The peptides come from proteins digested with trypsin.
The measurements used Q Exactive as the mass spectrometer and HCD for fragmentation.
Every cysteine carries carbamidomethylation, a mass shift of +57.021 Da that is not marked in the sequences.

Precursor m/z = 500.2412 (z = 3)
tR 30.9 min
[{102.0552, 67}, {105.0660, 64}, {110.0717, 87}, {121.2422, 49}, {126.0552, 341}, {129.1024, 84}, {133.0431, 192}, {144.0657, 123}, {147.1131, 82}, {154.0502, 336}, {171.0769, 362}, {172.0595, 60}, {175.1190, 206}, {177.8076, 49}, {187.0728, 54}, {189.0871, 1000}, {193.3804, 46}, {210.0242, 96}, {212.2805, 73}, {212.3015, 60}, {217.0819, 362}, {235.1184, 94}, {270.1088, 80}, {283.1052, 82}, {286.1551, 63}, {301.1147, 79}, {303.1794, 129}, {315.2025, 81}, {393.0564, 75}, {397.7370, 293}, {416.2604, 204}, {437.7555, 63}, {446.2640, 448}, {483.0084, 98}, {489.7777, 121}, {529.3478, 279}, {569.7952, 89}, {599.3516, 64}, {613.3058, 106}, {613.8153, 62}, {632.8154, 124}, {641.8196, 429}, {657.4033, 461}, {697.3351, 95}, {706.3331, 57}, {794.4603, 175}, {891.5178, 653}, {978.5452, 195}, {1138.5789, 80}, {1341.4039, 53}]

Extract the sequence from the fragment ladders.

Precursor m/z 500.2412 at 3+ works out to 1497.702 Da neutral mass.

From the C-terminus, the y series, with water plus one proton (19.018) as its origin:
y1 175.1190: +156.1012 = R
y2 303.1794: +128.0604 = Q
y3 416.2604: +113.0810 = L/I
y4 529.3478: +113.0874 = L/I
y5 657.4033: +128.0555 = Q
y6 794.4603: +137.0570 = H
y7 891.5178: +97.0575 = P
y8 978.5452: +87.0274 = S
y9 1138.5789: +160.0337 = C(+57.02)
The last y ion falls 360.13 short of MH+, which corresponds to a gap, left open

From these steps alone: {360.13}CSPHQLLQR. Leu and Ile weigh the same, so both are written L.

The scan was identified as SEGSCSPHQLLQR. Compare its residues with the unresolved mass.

- SEGS: calculated 360.128, observed 360.13
Calculated mass 1497.699 Da; observed 1497.702 Da.

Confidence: high, 99%
Fragment matches:
imm E 102.0552
imm H 110.0717
imm C(cam) 133.0431
y1 175.1190
int. EG 187.0728
a2 189.0871
b2 217.0819
int. PH 235.1184
y2-NH3 286.1551
y2 303.1794
y6 2+ 397.7370
y3 416.2604
y7-NH3 2+ 437.7555
y7 2+ 446.2640
y8 2+ 489.7777
y4 529.3478
y9 2+ 569.7952
y10 2+ 613.3058
y11-H2O 2+ 632.8154
y11 2+ 641.8196
y5 657.4033
y12-H2O 2+ 697.3351
y12 2+ 706.3331
y6 794.4603
y7 891.5178
y8 978.5452
y9 1138.5789